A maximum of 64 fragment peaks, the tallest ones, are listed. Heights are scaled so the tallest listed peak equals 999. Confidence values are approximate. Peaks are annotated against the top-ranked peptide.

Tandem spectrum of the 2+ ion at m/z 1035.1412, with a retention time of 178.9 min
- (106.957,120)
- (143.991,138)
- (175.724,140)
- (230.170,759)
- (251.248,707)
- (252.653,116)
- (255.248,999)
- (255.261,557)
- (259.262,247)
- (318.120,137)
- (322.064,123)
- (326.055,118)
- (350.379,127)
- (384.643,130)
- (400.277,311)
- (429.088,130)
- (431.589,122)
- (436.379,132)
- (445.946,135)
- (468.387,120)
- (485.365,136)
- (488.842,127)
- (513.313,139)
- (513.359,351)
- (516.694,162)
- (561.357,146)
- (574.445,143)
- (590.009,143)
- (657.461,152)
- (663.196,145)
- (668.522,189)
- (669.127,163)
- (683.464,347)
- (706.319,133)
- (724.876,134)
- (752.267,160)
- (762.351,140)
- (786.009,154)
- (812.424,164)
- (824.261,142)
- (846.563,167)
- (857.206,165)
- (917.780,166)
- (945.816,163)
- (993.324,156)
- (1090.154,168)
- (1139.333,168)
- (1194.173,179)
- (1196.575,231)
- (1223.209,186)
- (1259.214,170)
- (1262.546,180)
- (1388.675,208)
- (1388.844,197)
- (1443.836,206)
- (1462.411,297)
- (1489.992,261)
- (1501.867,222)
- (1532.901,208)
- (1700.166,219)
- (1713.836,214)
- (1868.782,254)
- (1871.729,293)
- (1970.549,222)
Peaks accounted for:
whole tag: 230.170
b(2)+: 400.277
a(3)+: 485.365
b(3)+: 513.359
y(3)+: 561.357
b(5)+: 683.464
y(12)+: 1443.836
Putative peptide: (tmt)-LGLLGLANTLAIEGQK(tmt)
Probability correct: 90%
Modified residues: a TMT 6/10/11-plex tag on the N-terminus and a TMT 6/10/11-plex tag on K16 | Neutral mass: 2068.268 Da | Order not shown by the fragments: L1-G2, L6-E13, G14-K16

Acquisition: Taxonomy: Cyprinodon variegatus. The sample: run type: fraction series; material: liver; sex: male; TMT mix: 5 ethinyl estradiol 100 ng/L pools and 5 solvent control (DMSO) pools; time: 7 days exposure. Proteins were cut into peptides with trypsin. The instrument used was LTQ Orbitrap Elite.